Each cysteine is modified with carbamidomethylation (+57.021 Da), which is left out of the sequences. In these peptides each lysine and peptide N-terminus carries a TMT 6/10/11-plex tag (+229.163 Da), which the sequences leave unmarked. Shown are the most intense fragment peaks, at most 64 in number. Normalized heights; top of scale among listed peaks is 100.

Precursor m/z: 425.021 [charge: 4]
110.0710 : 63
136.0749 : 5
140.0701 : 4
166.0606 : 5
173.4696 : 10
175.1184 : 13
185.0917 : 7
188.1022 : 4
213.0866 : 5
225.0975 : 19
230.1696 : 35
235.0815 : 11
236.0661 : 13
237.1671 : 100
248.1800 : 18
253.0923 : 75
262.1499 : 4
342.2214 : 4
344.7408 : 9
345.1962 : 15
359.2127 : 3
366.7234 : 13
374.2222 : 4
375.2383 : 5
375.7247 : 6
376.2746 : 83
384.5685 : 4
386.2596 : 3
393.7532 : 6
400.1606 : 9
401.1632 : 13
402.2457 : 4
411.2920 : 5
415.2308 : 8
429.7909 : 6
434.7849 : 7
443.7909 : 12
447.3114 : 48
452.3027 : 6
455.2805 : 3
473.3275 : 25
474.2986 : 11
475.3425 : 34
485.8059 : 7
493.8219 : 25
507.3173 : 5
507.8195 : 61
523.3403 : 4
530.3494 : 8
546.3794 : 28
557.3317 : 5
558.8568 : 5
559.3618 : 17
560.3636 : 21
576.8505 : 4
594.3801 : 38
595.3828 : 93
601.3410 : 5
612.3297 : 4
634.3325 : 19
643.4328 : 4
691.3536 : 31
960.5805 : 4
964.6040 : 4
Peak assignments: imm H 110.07; intact tag 230.17; y4^2 342.22; b2^2 344.74; y1 376.27; b6^3 384.57; b4-18^2 434.78; b4^2 443.79; y2 475.34; b5^2 507.82; y3 546.38; int(PTQHAV) 634.33
Peptide: TKPTQHAVK (almost certain, 99%)
PTMs: only the fixed ones
Share of listed intensity explained: 32%
Cleavages seen: 6 of 8
Organism: Chaetomium thermophilum
Observed mass: 1696.055 Da
Order taken from the database: T1-K2, P3-T4

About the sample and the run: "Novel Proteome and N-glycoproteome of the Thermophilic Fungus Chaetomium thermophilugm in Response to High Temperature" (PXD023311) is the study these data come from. Sample species: Thermochaetoides thermophila. Conditions of this sample: strain: CGMCC 3.17990; material: mycelium; medium: CCM medium; time: 3 days growth; temperature: 30, 50 and 55 °C mixed in one TMT set; fraction: 6. The protease here was trypsin. Measured on Q Exactive Plus (HCD).